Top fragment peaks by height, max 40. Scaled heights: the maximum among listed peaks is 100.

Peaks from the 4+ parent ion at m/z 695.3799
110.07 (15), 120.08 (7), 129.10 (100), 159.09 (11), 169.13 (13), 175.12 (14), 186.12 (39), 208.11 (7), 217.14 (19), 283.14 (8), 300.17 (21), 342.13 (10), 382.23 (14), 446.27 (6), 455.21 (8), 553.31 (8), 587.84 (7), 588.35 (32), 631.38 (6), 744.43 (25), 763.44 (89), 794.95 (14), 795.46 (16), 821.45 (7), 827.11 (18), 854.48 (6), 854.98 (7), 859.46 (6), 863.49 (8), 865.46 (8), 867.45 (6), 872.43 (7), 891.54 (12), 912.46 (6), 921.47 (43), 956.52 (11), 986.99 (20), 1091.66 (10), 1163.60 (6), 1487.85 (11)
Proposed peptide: GKNPEDLIWHTPEGISIKPLYSKR
Certainty: 0.99
PTMs: none | Precursor mass error: +1.5 ppm | Share of listed intensity explained: 58% | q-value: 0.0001 | From protein: Methylmalonyl-CoA mutase, mitochondrial (MMUT, P22033) | Position in protein: 53-76 | Neutral mass: 2777.490 Da
Matched peaks: imm. H = 110.07, imm. W = 159.09, y1 = 175.12, b2 = 186.12, b3-NH3 = 283.14, b3 = 300.17, PED internal = 342.13, y6++ = 382.23, y7++ = 446.27, PEDL internal = 455.21, y4 = 553.31, y11++ = 631.38, y13++ = 744.43, y6 = 763.44, y14++ = 794.95, y14++ M+1 = 795.46, y21+++ = 827.11, y15-H2O++ = 854.48, y15-H2O++ M+1 = 854.98, y15++ = 863.49, b8 = 867.45, y7 = 891.54, y16++ = 956.52, y9 = 1091.66, y13 = 1487.85

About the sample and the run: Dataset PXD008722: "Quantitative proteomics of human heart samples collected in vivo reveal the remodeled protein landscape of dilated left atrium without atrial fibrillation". The sample was obtained from Homo sapiens. Recorded for this sample: material: right atrium biopsy; clinical group: mitral valve regurgitation; fraction: 5. Proteolysis: trypsin. Peptides were fragmented with HCD and the spectra were recorded on Q Exactive.